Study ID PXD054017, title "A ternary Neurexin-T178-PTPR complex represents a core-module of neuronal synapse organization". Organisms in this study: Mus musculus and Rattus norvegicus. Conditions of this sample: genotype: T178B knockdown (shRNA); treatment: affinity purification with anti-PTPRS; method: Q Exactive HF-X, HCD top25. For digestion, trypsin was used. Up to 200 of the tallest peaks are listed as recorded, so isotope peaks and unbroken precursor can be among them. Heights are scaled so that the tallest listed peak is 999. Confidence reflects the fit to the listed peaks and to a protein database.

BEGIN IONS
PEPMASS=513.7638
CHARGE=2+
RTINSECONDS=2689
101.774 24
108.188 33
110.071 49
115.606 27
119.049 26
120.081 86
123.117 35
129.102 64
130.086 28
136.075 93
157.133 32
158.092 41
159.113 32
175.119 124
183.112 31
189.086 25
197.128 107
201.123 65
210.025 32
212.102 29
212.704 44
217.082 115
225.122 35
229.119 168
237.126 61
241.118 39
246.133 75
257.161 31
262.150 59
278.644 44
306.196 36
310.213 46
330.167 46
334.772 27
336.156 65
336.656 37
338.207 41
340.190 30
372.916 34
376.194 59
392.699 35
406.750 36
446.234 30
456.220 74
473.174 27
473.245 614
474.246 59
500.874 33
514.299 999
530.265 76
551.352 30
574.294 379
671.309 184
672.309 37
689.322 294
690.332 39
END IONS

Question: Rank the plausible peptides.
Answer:
- (pyro)-QLLDTPNSR, 0.99

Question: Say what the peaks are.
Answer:
| m/z | ion |
|---|---|
| 175.119 | y(1) |
| 262.150 | y(2) |
| 376.194 | y(3) |
| 473.245 | y(4) |
| 237.126 | y(4)²⁺ |
| 574.294 | y(5) |
| 689.322 | y(6) |
| 225.122 | b(2) |
| 338.207 | b(3) |
| 158.092 | y(1)-NH3 |
| 456.220 | y(4)-NH3 |
| 278.644 | y(5)-H2O²⁺ |
| 671.309 | y(6)-H2O |
| 336.156 | y(6)-H2O²⁺ |
| 392.699 | y(7)-H2O²⁺ |
| 197.128 | a(2) |
| 310.213 | a(3) |
| 189.086 | int(DT-CO) |
| 201.123 | int(LD-CO) |
| 212.102 | int(PN) |
| 217.082 | int(DT) |
| 229.119 | int(LD) |
| 330.167 | int(LDT) |
| 336.656 | y(6)-H2O²⁺ isotope |
| 474.246 | y(4) isotope |
| 672.309 | y(6)-H2O isotope |